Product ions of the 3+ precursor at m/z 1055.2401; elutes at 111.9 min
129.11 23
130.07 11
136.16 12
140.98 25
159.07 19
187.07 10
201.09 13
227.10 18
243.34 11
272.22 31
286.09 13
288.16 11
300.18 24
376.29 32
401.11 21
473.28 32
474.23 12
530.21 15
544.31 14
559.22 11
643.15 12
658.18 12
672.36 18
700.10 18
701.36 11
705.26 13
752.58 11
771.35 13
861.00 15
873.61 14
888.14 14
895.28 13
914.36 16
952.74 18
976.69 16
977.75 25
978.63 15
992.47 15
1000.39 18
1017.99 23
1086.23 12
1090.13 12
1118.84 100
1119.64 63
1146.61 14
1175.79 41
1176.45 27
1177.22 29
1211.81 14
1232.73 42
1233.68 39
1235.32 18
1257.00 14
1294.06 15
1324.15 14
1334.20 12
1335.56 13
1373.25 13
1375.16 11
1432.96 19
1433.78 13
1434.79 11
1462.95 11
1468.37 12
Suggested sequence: LWDDGIIDPADTRLVLGLSLSAALNAPTQK (confidence 0.90)
PTMs: none | Molecular formula: C141H231N37O45 | Calculated mass: 3162.6925 Da
Explained peaks: 376.29 is y3, 473.28 is y4, 544.31 is y5, 658.18 is y6, 771.35 is y7, 1000.39 is y10, 1118.84 is y22²⁺, 1175.79 is y23²⁺, 1232.73 is y24²⁺, 1375.16 is y27²⁺, 1432.96 is y28²⁺, 300.18 is b2, 530.21 is b4, 129.11 is y1-H2O, 272.22 is a2, 559.22 is a5, 672.36 is a6, 159.07 is imm W, 474.23 is y4+i

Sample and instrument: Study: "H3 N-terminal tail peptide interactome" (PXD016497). Sampled organism(s): Xenopus laevis. Conditions of this sample: material: egg extract; extract: biotinylated H3.3 N-terminal tail peptide pull-down, streptavidin beads. Proteolysis: trypsin. The instrument was Orbitrap Fusion, and the fragmentation method was HCD. Low-resolution MS/MS; allow 0.5 m/z on fragment masses.